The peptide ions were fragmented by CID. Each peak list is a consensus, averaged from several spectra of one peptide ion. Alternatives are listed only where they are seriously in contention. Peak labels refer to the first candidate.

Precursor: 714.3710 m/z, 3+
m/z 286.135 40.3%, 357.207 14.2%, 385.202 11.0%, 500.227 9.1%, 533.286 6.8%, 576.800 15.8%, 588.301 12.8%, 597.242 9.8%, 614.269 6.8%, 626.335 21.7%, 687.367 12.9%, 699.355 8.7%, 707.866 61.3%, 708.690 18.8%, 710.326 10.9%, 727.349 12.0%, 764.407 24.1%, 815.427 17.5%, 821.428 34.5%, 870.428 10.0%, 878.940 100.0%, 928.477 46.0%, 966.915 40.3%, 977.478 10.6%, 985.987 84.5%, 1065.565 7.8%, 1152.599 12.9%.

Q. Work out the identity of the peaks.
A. 588.30 is y5 | 687.37 is y6 | 815.43 is y7 | 1065.57 is y9 | 533.29 is y9^2 | 1152.60 is y10 | 576.80 is y10^2 | 626.34 is y11^2 | 707.87 is y12^2 | 764.41 is y13^2 | 821.43 is y14^2 | 878.94 is y15^2 | 928.48 is y16^2 | 985.99 is y17^2 | 286.14 is b3 | 385.20 is b4 | 500.23 is b5 | 614.27 is b6 | 727.35 is b7 | 699.36 is y12-NH3^2 | 870.43 is y15-NH3^2 | 977.48 is y17-NH3^2 | 597.24 is b6-NH3 | 710.33 is b7-NH3 | 357.21 is a4 | 708.69 is parent-NH3^3

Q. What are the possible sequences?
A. {"GLDVDNLYVSHIQVNQAQK": 0.99}

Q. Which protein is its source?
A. Large ribosomal subunit protein uL22 (RPL17, O48557), residues 107 to 125.

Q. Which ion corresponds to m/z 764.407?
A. Assignment for m/z 764.407: y13^2, i.e. the last 13 residues (LYVSHIQVNQAQK), charge 2+.

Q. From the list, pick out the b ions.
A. b3, b4, b5, b6 and b7.

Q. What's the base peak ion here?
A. m/z 878.940 represents y15^2, namely the last 15 residues (DNLYVSHIQVNQAQK), charge 2+.